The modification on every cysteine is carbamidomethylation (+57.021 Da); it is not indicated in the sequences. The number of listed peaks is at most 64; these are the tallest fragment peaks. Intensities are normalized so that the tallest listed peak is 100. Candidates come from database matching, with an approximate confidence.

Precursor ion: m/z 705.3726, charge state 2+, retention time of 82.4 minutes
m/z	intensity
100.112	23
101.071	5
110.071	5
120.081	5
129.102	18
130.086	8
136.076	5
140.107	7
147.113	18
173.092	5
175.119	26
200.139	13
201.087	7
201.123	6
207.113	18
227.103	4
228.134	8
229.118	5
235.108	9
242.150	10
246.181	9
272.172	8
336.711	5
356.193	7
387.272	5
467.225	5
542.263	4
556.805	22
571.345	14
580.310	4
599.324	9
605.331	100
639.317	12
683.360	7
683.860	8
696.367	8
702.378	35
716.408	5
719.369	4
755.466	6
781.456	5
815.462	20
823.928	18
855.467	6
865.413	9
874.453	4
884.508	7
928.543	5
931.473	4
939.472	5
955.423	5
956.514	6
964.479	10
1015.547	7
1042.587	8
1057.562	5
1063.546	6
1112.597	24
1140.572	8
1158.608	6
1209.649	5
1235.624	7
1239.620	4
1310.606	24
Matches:
#1 EAPPMEK[Propionyl]PEVVK: 90%
PTMs: propionylation on K7 | Molecular formula: C63H104N14O20S | Mass error: +2.4 ppm | Matched intensity: 40% | Measured neutral mass: 1408.731 Da | Residues the ladder does not order: E1-A2, P8-V10
Peak labels:
129.102 y1-H2O
130.086 y1-NH3
147.113 y1
173.092 a2
201.087 b2
246.181 y2
542.263 PMEK[Propionyl] internal
556.805 y9++
571.345 y5
605.331 y10++
639.317 PPMEK[Propionyl] internal
696.367 parent-H2O++
755.466 y6
884.508 y7
1015.547 y8
1112.597 y9
1209.649 y10

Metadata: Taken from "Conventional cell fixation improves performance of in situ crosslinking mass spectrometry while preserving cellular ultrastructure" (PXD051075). The study's record names Escherichia coli and Homo sapiens. The sample: strain: A549; material: cells; treatment: no fixation; dose: 1 mM labeling reagent; time: 30 min labeling; medium: Ham's F-12K with 10% FBS. Protease for the digest: trypsin. Note that the data were acquired on Orbitrap Eclipse with HCD fragmentation.